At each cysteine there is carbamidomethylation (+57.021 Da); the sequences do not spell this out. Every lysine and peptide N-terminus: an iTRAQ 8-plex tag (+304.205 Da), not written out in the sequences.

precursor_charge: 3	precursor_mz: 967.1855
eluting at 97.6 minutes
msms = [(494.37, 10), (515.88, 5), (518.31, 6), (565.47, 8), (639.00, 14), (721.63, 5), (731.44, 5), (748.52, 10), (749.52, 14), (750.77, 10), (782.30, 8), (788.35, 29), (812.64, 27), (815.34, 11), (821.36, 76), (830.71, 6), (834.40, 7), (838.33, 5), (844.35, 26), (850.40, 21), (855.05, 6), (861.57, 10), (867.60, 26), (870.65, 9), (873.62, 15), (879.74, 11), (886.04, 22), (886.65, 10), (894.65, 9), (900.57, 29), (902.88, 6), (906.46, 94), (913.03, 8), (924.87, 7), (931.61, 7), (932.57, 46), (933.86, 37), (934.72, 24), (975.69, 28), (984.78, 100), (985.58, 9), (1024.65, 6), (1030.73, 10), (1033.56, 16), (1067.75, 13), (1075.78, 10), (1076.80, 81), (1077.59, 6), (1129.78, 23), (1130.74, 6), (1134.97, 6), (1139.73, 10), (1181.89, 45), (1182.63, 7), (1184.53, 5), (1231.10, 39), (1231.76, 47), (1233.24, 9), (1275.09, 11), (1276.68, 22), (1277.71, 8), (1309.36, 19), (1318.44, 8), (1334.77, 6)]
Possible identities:
* LAEVLEAVM[+15.9949]PHLDQTPSPLVSSVF, probability 0.65
* LAEVLEAVMP[+15.9949]HLDQTPSPLVSSVF, probability 0.15
* LAEVLEAVMPH[+15.9949]LDQTPSPLVSSVF, probability 0.15
The site of the modification is ambiguous.
Precursor neutral mass: 2898.535 Da
Matched peaks under the best match: 748.52 y7, 932.57 y9, 1033.56 y10, 886.04 y16++, 1030.73 b7, 515.88 b7++, 1129.78 b8, 933.86 b14++, 984.78 b15++, 1076.80 b17++, 1181.89 b19++, 1231.10 b20++, 1275.09 b21++, 1318.44 b22++, 975.69 b15-H2O++, 1067.75 b17-H2O++, 1309.36 b22-H2O++, 931.61 a6, 812.64 y15++ or b12++, 1276.68 y12 or b9, 1130.74 b8 isotope

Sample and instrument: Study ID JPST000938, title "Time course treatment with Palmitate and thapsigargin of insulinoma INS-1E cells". Origin (species): Rattus rattus. Experimental condition: material: INS-1E insulinoma cells; strain: INS-1E. Peptides were produced with trypsin as the protease. Run on LTQ Orbitrap Velos, fragmented with CID. The fragment scans are low resolution (about ±0.5 m/z).